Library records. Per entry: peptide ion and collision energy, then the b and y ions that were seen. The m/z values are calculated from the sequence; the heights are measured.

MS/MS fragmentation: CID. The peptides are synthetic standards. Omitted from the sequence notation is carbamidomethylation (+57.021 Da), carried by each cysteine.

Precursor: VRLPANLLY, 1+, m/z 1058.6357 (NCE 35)
m/z 295.165 (0.01) [y2+], m/z 369.261 (0.13) [b3+], m/z 408.249 (0.01) [y3+], m/z 466.314 (0.01) [b4+], m/z 522.292 (0.01) [y4+]
m/z 537.351 (0.05) [b5+], m/z 593.329 (0.01) [y5+], m/z 651.394 (0.24) [b6+], m/z 690.382 (0.19) [y6+], m/z 764.478 (0.35) [b7+]
m/z 803.466 (0.20) [y7+], m/z 877.562 (1.00) [b8+], m/z 959.567 (0.04) [y8+]

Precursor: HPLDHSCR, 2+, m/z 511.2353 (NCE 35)
m/z 175.119 (0.04) [y1+], m/z 232.119 (0.01) [b4++], m/z 235.119 (0.35) [b2+], m/z 280.124 (0.01) [y4++], m/z 335.150 (0.01) [y2+]
m/z 344.164 (0.01) [b6++], m/z 348.203 (0.02) [b3+], m/z 394.179 (0.02) [y6++], m/z 422.182 (0.03) [y3+], m/z 424.179 (0.02) [b7++]
m/z 442.706 (1.00) [y7++], m/z 463.230 (0.13) [b4+], m/z 559.241 (0.26) [y4+], m/z 600.289 (0.02) [b5+], m/z 674.267 (0.11) [y5+]
m/z 687.321 (0.01) [b6+], m/z 787.352 (0.39) [y6+], m/z 847.352 (0.02) [b7+], m/z 884.404 (0.13) [y7+]

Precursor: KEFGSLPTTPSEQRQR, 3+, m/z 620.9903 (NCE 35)
m/z 175.119 (0.01) [y1+], m/z 230.143 (0.01) [y3++], m/z 258.145 (0.02) [b2+], m/z 275.137 (0.01) [b5++], m/z 294.172 (0.02) [y4++]
m/z 303.178 (0.01) [y2+], m/z 358.694 (0.01) [y5++], m/z 380.205 (0.01) [b7++], m/z 405.213 (0.01) [b3+], m/z 430.729 (0.01) [b8++]
m/z 450.736 (0.01) [y7++], m/z 459.279 (0.01) [y3+], m/z 462.235 (0.01) [b4+], m/z 481.253 (0.01) [b9++], m/z 501.260 (0.01) [y8++]
m/z 529.779 (0.01) [b10++], m/z 549.267 (0.01) [b5+], m/z 551.784 (0.01) [y9++], m/z 573.295 (0.01) [b11++], m/z 587.337 (0.02) [y4+]
m/z 600.310 (0.26) [y10++], m/z 656.852 (0.06) [y11++], m/z 662.351 (0.03) [b6+], m/z 700.368 (0.07) [y12++], m/z 701.846 (0.01) [b13++]
m/z 716.380 (0.01) [y5+], m/z 728.879 (0.28) [y13++], m/z 759.404 (0.01) [b7+], m/z 779.897 (0.01) [b14++], m/z 802.413 (1.00) [y14++]
m/z 803.412 (0.18) [y6+], m/z 843.926 (0.01) [b15++], m/z 860.451 (0.01) [b8+], m/z 866.934 (0.87) [y15++], m/z 900.465 (0.01) [y7+]
m/z 961.499 (0.01) [b9+], m/z 1001.512 (0.01) [y8+], m/z 1102.560 (0.01) [y9+], m/z 1145.584 (0.01) [b11+], m/z 1199.613 (0.01) [y10+]
m/z 1274.626 (0.01) [b12+], m/z 1312.697 (0.01) [y11+], m/z 1399.729 (0.01) [y12+], m/z 1402.685 (0.01) [b13+], m/z 1558.786 (0.01) [b14+]

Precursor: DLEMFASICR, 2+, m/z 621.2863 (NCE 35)
m/z 175.119 (0.01) [y1+], m/z 229.118 (0.17) [b2+], m/z 335.150 (0.44) [y2+], m/z 358.161 (0.41) [b3+], m/z 377.189 (0.01) [y6++]
m/z 442.710 (0.01) [y7++], m/z 448.234 (0.33) [y3+], m/z 489.201 (0.35) [b4+], m/z 507.231 (0.29) [y8++], m/z 535.266 (1.00) [y4+]
m/z 563.773 (0.03) [y9++], m/z 606.303 (0.86) [y5+], m/z 636.270 (0.38) [b5+], m/z 707.307 (0.75) [b6+], m/z 753.371 (0.80) [y6+]
m/z 794.339 (0.23) [b7+], m/z 884.412 (0.53) [y7+], m/z 907.423 (0.12) [b8+], m/z 1013.454 (0.23) [y8+], m/z 1067.454 (0.10) [b9+]

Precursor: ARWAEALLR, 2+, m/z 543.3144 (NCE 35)
m/z 175.119 (0.30) [y1+], m/z 228.146 (0.20) [b2+], m/z 243.135 (0.01) [b4++], m/z 288.203 (0.08) [y2+], m/z 301.187 (0.01) [y5++]
m/z 307.656 (0.01) [b5++], m/z 343.174 (0.04) [b6++], m/z 399.716 (0.06) [b7++], m/z 401.287 (0.12) [y3+], m/z 414.225 (0.06) [b3+]
m/z 429.745 (0.03) [y7++], m/z 456.259 (0.03) [b8++], m/z 472.324 (0.79) [y4+], m/z 485.262 (0.09) [b4+], m/z 507.796 (0.08) [y8++]
m/z 601.367 (0.30) [y5+], m/z 614.305 (0.54) [b5+], m/z 672.404 (0.48) [y6+], m/z 685.342 (0.26) [b6+], m/z 798.426 (0.63) [b7+]
m/z 858.483 (1.00) [y7+], m/z 911.510 (0.64) [b8+], m/z 1014.584 (0.01) [y8+]

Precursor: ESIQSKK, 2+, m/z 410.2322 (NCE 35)
m/z 147.113 (0.49) [y1+], m/z 217.082 (0.19) [b2+], m/z 275.208 (0.19) [y2+], m/z 302.195 (0.27) [y5++], m/z 330.166 (0.08) [b3+]
m/z 337.179 (0.08) [b6++], m/z 345.711 (1.00) [y6++], m/z 362.240 (0.98) [y3+], m/z 458.225 (0.09) [b4+], m/z 490.298 (0.71) [y4+]
m/z 545.257 (0.10) [b5+], m/z 603.382 (0.46) [y5+], m/z 673.352 (0.51) [b6+], m/z 690.414 (0.13) [y6+]

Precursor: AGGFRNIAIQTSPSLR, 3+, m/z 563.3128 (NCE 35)
m/z 175.119 (0.03) [y1+], m/z 186.087 (0.01) [b3+], m/z 236.648 (0.05) [y4++], m/z 245.132 (0.01) [b5++], m/z 280.164 (0.02) [y5++]
m/z 288.203 (0.04) [y2+], m/z 302.154 (0.01) [b6++], m/z 330.687 (0.02) [y6++], m/z 333.156 (0.01) [b4+], m/z 358.696 (0.05) [b7++]
m/z 375.235 (0.04) [y3+], m/z 394.214 (0.57) [b8++], m/z 394.717 (0.57) [y7++], m/z 450.756 (0.47) [b9++], m/z 451.259 (0.49) [y8++]
m/z 472.288 (0.90) [y4+], m/z 486.777 (0.03) [y9++], m/z 489.257 (0.02) [b5+], m/z 514.785 (1.00) [b10++], m/z 543.319 (0.09) [y10++]
m/z 559.320 (0.16) [y5+], m/z 565.309 (0.01) [b11++], m/z 600.341 (0.24) [y11++], m/z 603.300 (0.02) [b6+], m/z 608.825 (0.48) [b12++]
m/z 657.352 (0.01) [b13++], m/z 660.367 (0.97) [y6+], m/z 678.391 (0.02) [y12++], m/z 716.384 (0.12) [b7+], m/z 757.410 (0.03) [b15++]
m/z 780.436 (0.03) [y14++], m/z 787.421 (0.76) [b8+], m/z 788.426 (0.82) [y7+], m/z 808.947 (0.01) [y15++], m/z 900.505 (0.44) [b9+]
m/z 901.510 (0.25) [y8+], m/z 972.547 (0.01) [y9+], m/z 1028.564 (0.04) [b10+], m/z 1085.631 (0.01) [y10+], m/z 1129.611 (0.01) [b11+]
m/z 1216.643 (0.01) [b12+], m/z 1355.775 (0.01) [y12+]

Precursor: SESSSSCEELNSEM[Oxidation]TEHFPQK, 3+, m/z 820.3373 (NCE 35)
m/z 260.150 (0.01) [y4++], m/z 275.171 (0.01) [y2+], m/z 304.114 (0.02) [b3+], m/z 372.224 (0.02) [y3+], m/z 391.146 (0.01) [b4+]
m/z 393.201 (0.01) [y6++], m/z 478.178 (0.01) [b5+], m/z 517.242 (0.01) [y8++], m/z 519.293 (0.02) [y4+], m/z 565.210 (0.01) [b6+]
m/z 625.280 (0.02) [y10++], m/z 656.352 (0.02) [y5+], m/z 682.301 (0.04) [y11++], m/z 725.241 (0.02) [b7+], m/z 738.843 (0.05) [y12++]
m/z 785.394 (0.04) [y6+], m/z 803.364 (0.20) [y13++], m/z 867.886 (0.11) [y14++], m/z 886.442 (0.01) [y7+], m/z 970.860 (0.01) [b17++]
m/z 983.326 (0.03) [b9+], m/z 1033.477 (0.01) [y8+], m/z 1044.394 (0.01) [b18++], m/z 1078.449 (0.32) [y18++], m/z 1092.920 (0.01) [b19++]
m/z 1096.410 (0.01) [b10+], m/z 1121.965 (1.00) [y19++], m/z 1156.950 (0.01) [b20++], m/z 1162.520 (0.01) [y9+], m/z 1186.486 (0.01) [y20++]
m/z 1210.453 (0.01) [b11+], m/z 1249.552 (0.01) [y10+], m/z 1297.485 (0.01) [b12+], m/z 1363.595 (0.01) [y11+], m/z 1476.679 (0.01) [y12+]
m/z 1605.721 (0.01) [y13+]

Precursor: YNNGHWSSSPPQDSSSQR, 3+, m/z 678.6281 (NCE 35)
m/z 278.114 (0.01) [b2+], m/z 282.640 (0.01) [y5++], m/z 303.178 (0.01) [y2+], m/z 340.154 (0.01) [y6++], m/z 386.662 (0.01) [b6++]
m/z 390.210 (0.01) [y3+], m/z 392.156 (0.01) [b3+], m/z 404.183 (0.01) [y7++], m/z 430.178 (0.01) [b7++], m/z 449.178 (0.01) [b4+]
m/z 452.710 (0.04) [y8++], m/z 473.694 (0.01) [b8++], m/z 477.242 (0.03) [y4+], m/z 501.236 (1.00) [y9++], m/z 517.210 (0.02) [b9++]
m/z 544.752 (0.05) [y10++], m/z 564.274 (0.08) [y5+], m/z 565.736 (0.03) [b10++], m/z 586.237 (0.01) [b5+], m/z 588.268 (0.01) [y11++]
m/z 614.263 (0.02) [b11++], m/z 631.784 (0.01) [y12++], m/z 679.301 (0.01) [y6+], m/z 724.824 (0.01) [y13++], m/z 735.805 (0.04) [b13++]
m/z 772.316 (0.02) [b6+], m/z 779.321 (0.02) [b14++], m/z 807.359 (0.03) [y7+], m/z 821.864 (0.01) [y15++], m/z 822.837 (0.01) [b15++]
m/z 859.348 (0.02) [b7+], m/z 866.353 (0.01) [b16++], m/z 878.885 (0.03) [y16++], m/z 904.412 (0.14) [y8+], m/z 930.383 (0.01) [b17++]
m/z 935.907 (0.01) [y17++], m/z 946.380 (0.03) [b8+], m/z 1001.465 (0.04) [y9+], m/z 1033.412 (0.27) [b9+], m/z 1088.497 (0.01) [y10+]
m/z 1130.465 (0.01) [b10+], m/z 1175.529 (0.01) [y11+], m/z 1227.518 (0.01) [b11+], m/z 1262.561 (0.01) [y12+], m/z 1355.576 (0.01) [b12+]